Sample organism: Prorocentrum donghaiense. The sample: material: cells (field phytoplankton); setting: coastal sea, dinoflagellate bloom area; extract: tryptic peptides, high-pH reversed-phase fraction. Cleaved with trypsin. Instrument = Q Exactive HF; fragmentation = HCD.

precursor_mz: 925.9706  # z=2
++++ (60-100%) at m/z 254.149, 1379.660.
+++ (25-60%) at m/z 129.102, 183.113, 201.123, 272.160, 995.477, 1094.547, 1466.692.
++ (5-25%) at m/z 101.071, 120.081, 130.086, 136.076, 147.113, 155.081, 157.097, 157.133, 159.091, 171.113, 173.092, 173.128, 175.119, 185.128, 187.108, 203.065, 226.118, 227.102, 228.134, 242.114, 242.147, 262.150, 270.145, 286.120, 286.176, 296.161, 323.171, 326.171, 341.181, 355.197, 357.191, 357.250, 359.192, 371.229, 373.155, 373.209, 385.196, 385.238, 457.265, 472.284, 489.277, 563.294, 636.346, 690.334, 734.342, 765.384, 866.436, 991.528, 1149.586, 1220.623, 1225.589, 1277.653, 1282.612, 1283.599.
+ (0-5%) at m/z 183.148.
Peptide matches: no peptide assigned